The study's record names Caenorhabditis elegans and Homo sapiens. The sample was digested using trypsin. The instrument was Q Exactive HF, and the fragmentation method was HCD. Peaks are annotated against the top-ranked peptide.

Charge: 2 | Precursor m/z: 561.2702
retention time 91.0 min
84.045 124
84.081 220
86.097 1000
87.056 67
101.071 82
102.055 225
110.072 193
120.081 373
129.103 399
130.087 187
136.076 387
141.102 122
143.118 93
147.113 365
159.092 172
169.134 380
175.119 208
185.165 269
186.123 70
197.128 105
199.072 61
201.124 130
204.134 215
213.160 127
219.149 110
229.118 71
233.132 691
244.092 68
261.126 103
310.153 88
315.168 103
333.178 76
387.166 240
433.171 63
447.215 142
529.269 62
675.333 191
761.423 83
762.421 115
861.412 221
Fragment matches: y1 147.113 | y2 204.134 | y3 333.178 | y6 675.333 | y7 861.412 | b2 261.126 | y1-H2O 129.103 | y1-NH3 130.087 | y2-H2O 186.123 | y3-H2O 315.168 | b2-CH4SO 197.128 | a2 233.132 | p-CH4SO^2+ 529.269 | int. DL-CO 201.124 | int. DL 229.118 | int. NE 244.092 | imm. E-H2O 84.045 | imm. K-NH3 84.081 | imm. L/I 86.097 | imm. N 87.056 | imm. E 102.055 | imm. W 159.092
Hits: {"M(+15.99)LWDLNEGK": "99%"}
Mods: oxidation on M1
Molecular formula: C49H76N12O16S
Calculated mass: 1120.5223 Da
Mass error: +3.2 ppm
Bonds covered: 5 of 8